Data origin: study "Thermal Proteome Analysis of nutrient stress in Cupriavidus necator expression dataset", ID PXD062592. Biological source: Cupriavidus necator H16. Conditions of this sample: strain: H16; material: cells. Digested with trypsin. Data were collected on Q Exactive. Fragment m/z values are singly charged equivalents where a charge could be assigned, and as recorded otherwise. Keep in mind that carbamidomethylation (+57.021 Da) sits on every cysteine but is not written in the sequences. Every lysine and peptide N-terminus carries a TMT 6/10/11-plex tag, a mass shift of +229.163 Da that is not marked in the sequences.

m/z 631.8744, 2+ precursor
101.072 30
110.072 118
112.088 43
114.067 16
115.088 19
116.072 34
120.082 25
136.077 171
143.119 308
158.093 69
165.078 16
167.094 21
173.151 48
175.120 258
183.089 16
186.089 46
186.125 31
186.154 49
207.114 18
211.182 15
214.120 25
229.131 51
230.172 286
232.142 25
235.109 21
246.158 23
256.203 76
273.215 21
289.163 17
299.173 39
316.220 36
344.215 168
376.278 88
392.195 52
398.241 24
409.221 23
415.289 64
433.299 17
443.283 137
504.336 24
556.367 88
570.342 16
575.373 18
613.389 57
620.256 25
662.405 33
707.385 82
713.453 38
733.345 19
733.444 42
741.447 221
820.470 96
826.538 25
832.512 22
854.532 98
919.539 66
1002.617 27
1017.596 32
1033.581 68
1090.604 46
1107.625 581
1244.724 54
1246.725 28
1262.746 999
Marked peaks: 175.12 y1, 246.16 y2, 409.22 y3, 707.39 y6, 820.47 y7, 919.54 y8, 344.22 b1, 443.28 b2, 556.37 b3, 613.39 b4, 741.45 b5, 854.53 b6, 1017.60 b7, 158.09 y1-17, 229.13 y2-17, 392.20 y3-17, 316.22 a1, 415.29 a2, 713.45 a5, 826.54 a6, 1262.75 parent, 299.17 IGQ internal, 398.24 VIGQ internal, 101.07 Imm-Q, 112.09 Imm-R-17, 136.08 Imm-Y, 230.17 intact tag
Best hit: NVIGQIYAR
P(correct): 99%
Modified residues: only the fixed ones | Calculated mass: 1261.7346 Da | Matched intensity: 61% | Bonds covered: 8 of 8 | From protein: Nucleoside diphosphate kinase (ndk, Q0K958) | Residues: 18-26 | Precursor neutral mass: 1261.734 Da | Stretches of unproven order: none